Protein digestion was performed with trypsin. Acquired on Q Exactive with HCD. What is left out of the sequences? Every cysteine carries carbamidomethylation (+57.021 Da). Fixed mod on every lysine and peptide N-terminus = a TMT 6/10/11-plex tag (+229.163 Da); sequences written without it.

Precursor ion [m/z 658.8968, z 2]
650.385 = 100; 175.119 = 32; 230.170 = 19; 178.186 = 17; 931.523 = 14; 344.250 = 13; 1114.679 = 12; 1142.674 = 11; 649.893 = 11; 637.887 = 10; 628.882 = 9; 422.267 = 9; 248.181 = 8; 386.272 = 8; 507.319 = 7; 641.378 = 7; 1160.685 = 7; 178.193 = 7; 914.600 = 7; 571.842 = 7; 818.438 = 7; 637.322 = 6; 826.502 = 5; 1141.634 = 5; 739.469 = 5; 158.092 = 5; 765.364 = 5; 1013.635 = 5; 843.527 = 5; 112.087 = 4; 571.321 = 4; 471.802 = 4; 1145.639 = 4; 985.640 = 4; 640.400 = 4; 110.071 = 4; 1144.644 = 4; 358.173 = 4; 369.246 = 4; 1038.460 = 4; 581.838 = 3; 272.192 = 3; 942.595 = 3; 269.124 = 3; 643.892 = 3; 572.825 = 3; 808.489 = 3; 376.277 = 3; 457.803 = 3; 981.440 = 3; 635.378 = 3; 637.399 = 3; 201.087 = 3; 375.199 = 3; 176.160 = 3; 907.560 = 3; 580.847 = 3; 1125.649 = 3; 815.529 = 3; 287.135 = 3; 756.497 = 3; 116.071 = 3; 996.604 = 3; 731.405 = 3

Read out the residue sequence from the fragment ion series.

Converting the precursor at m/z 658.8968 (2+) to neutral mass gives 1315.779 Da.

Reading from the C-terminal end, the y series starts at water plus a proton (19.018):
y1 175.119: +156.101 = R
y3 375.199: +200.080 = a gap that may be A + E (this step gives no order)
y? 731.405: +356.206 = a gap, not read here
y? 818.438: +87.033 = S
y? 931.523: +113.085 = L/I
Spacing between the final y ion and MH+: 385.26 = R with the terminal +229.16

b ladder, starting at 1.007 for a proton, read from the N-terminus:
b1 386.272: +385.265 = R with the terminal +229.16
b? 756.497: +370.225 = a gap, not read here
b? 843.527: +87.030 = S
b? 942.595: +99.068 = V
b? 1013.635: +71.040 = A
b? 1142.674: +129.039 = E
Last b -> MH+ - H2O (whole peptide): 156.10 = R

The complement of y 731.405 lies 170.11 from b 756.497: a gap that may be A + V, or G + L/I (this step gives no order)

What the steps support is RLS<170.11>SVAER; they leave the rest open. Each L may be isoleucine.

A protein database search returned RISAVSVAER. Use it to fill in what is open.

AV accounts for the 170.11 gap (calc. 170.106).
Peptide mass: 1315.777 Da (calculated).

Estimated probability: 99%
Peak assignments: parent-NH3²⁺ 650.385; y1 175.119; intact tag 230.170; y9 931.523; a9 1114.679; b9 1142.674; parent-H2O²⁺ 649.893; b6²⁺ 422.267; b1 386.272; b8²⁺ 507.319; a7 914.600; b9²⁺ 571.842; y8 818.438; b6-NH3 826.502; b5-NH3 739.469; y1-NH3 158.092; b8 1013.635; b6 843.527; immonium R-NH3 112.087; b7²⁺ 471.802; a8 985.640; b4-NH3 640.400; y3-NH3 358.173; b7 942.595; internal-AE 201.087; y3 375.199; b9-NH3 1125.649; a6 815.529; y2-NH3 287.135; b5 756.497; b8-NH3 996.604; y7 731.405